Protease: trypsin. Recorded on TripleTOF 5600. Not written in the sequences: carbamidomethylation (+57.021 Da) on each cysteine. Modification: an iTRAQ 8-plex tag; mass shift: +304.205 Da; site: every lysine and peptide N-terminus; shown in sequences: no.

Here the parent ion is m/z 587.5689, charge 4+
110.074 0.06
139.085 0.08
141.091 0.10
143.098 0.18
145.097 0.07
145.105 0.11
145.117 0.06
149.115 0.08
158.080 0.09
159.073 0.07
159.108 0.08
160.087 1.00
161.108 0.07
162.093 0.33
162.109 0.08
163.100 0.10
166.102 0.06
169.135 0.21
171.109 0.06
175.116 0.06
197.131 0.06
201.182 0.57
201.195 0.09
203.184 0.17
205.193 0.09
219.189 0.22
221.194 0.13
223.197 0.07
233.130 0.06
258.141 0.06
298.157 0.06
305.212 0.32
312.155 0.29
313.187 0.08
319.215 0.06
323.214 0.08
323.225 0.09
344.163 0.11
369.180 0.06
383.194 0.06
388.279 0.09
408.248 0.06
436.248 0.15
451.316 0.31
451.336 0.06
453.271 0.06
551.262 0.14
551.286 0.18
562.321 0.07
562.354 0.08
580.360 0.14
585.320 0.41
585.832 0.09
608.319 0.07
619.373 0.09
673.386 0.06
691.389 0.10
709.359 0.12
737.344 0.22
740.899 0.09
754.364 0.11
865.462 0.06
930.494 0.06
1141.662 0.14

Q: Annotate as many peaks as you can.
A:
| m/z | ion |
|---|---|
| 305.212 | cleaved tag |
| 436.248 | b1 |
| 451.316 | y1 |
| 551.286 | b2 |
| 562.354 | y2-18 |
| 580.360 | y2 |
| 585.320 | b5^2+ |
| 691.389 | y3-18 |
| 737.344 | b4 |
| 740.899 | b8^2+ |

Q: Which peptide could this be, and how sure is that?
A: MDGEKPVDASEEK
Posterior probability: 99%
Runners-up: none

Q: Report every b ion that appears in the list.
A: b1, b2, b4, b5 and b8.